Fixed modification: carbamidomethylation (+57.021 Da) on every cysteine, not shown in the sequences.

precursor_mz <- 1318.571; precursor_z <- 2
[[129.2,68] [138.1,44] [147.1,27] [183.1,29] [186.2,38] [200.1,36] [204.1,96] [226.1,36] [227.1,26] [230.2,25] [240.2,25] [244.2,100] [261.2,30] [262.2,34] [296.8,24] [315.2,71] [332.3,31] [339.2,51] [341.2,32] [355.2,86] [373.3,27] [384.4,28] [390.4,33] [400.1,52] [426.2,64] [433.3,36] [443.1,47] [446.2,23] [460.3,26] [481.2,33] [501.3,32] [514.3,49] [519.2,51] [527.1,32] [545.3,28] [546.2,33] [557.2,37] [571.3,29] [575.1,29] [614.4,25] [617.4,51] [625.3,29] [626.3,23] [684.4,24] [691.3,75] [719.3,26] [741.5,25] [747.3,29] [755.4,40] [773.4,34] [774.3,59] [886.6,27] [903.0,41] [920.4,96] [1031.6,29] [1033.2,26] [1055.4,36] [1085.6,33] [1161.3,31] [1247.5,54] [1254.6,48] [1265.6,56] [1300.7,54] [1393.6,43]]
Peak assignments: {"147.1": "y1 +K", "262.2": "y2 +D", "390.4": "y3 +K", "519.2": "y4 +E", "691.3": "y6 +GD", "920.4": "y9 +GGD", "1265.6": "y12 +SEE", "1393.6": "y13 +K", "200.1": "b2 +AQ", "315.2": "b3 +D", "443.1": "b5 +GA", "514.3": "b6 +A", "774.3": "b8 +ME", "1033.2": "b10 +MQ", "129.2": "y1-H2O", "373.3": "y3-NH3", "183.1": "b2-NH3", "355.2": "b4-NH3", "426.2": "b5-NH3"}
Potential peptides: {"AQDGAAMEMQPLKSEEGGDGDEKDK": 0.99}
Mods: none
Formula: C105H170N30O45S2
Intensity explained: 37%
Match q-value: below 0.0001
Protein: Plasma membrane calcium-transporting ATPase 1 (ATP2B1, P20020)
Protein positions: 325-349
Precursor neutral mass: 2635.127 Da

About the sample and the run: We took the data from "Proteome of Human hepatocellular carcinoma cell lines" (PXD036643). Sample from Homo sapiens. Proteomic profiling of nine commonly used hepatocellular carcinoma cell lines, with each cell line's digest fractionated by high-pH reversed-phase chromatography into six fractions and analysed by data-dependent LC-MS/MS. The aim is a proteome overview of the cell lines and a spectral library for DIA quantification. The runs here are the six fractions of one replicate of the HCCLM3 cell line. The sample: run type: fraction series; strain: HCCLM3; material: cultured cells; health: hepatocellular carcinoma; medium: DMEM with 10% fetal bovine serum; extract: whole-cell lysate tryptic peptides, high-pH reversed-phase fractionated; fraction: 1. Proteins were cut into peptides with trypsin. Spectra were acquired by HCD fragmentation; the instrument was Q Exactive HF. Fragment m/z values are accurate only to about 0.5.